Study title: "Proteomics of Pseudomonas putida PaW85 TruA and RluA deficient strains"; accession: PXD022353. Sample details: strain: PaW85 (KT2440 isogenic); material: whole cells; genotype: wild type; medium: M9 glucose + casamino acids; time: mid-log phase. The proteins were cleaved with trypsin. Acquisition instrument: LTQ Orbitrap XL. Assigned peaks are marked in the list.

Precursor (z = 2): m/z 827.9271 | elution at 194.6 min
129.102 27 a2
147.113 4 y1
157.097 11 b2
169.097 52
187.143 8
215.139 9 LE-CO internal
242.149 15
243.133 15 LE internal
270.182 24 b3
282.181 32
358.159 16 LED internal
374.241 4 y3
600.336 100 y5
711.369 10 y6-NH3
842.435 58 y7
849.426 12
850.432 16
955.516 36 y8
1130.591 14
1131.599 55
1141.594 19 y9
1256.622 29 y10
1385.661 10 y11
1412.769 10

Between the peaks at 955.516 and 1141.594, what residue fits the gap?
gap=186.078; residue=tryptophan (W); residue mass=186.079

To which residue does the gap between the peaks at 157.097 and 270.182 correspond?
The spacing of 113.085 matches leucine or isoleucine (L/I), whose residue mass is 113.084.

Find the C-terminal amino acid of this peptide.
Residue: lysine (K).

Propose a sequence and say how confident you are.
GVLEDWLNQPENLK 0.99

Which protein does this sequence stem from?
Protein OrfX2/OrfX3/P47 domain-containing protein (PP_2006, Q88LC9), residues 209 to 222.

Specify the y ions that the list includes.
y1, y3, y5, y7, y8, y9, y10 and y11.

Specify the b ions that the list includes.
b2 and b3.